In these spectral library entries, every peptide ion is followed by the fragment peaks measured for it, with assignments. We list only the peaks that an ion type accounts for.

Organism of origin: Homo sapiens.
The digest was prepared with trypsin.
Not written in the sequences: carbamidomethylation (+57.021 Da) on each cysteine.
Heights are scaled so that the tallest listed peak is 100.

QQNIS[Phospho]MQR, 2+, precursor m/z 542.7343
• 257.121/23% b2+
• 303.179/22% y2+
• 493.743/73% parent-H3PO4++
• 503.244/28% y4-H3PO4+
• 533.728/100% parent-H2O++
• 534.215/25% parent-NH3++
• 601.219/82% y4+
• 616.326/41% y5-H3PO4+
• 714.298/23% y5+
• 730.364/83% y6-H3PO4+
Reliability: 99%

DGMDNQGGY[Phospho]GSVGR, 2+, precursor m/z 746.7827
• 232.136/7% y2+
• 331.206/8% y3+
• 418.239/5% y4+
• 419.125/7% b4+
• 475.261/28% y5+
• 480.704/6% y9++
• 516.143/10% b5-NH3+
• 533.168/18% b5+
• 537.720/9% y10++
• 586.721/4% y11-NH3++
• 587.227/5% y11-NH3++ isotope
• 595.238/12% y11++
• 643.214/3% b6-H2O+
• 644.199/25% b6-NH3+
• 660.756/7% y12++
• 661.225/29% b6+
• 701.223/12% b7-NH3+
• 718.245/7% b7+
• 718.293/20% y6+
• 737.776/13% parent-H2O++
• 738.272/43% parent-NH3++
• 775.264/3% b8+
• 775.316/41% y7+
• 814.328/3% y8-H2O+
• 832.336/100% y8+
• 943.369/26% y9-NH3+
• 960.395/8% y9+
• 961.396/9% y9+ isotope
• 1001.275/4% b9-NH3+
• 1018.301/10% b9+
• 1074.436/15% y10+
• 1189.465/13% y11+
• 1244.415/3% b12-NH3+
• 1261.407/3% b12+
Reliability: 99%

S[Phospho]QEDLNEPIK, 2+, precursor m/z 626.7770
• 357.249/27% y3+
• 486.288/9% y4+
• 534.266/24% y9-H2O++
• 577.788/100% parent-H3PO4++
• 583.309/12% y5-NH3+
• 600.334/22% y5+
• 713.415/23% y6+
• 828.447/64% y7+
• 957.486/58% y8+
• 1068.518/11% y9-NH3+
Reliability: 99%

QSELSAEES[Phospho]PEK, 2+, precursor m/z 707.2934
• 440.209/10% b4-H2O+
• 458.227/5% b4+
• 528.232/10% b5-NH3+
• 669.258/10% y5+
• 728.309/5% b7-NH3+
• 798.303/16% y6+
• 858.397/18% y8-H3PO4+
• 869.331/40% y7+
• 943.402/8% b9-H3PO4+
• 956.363/100% y8+
• 1069.453/18% y9+
• 1198.485/7% y10+
Reliability: 99%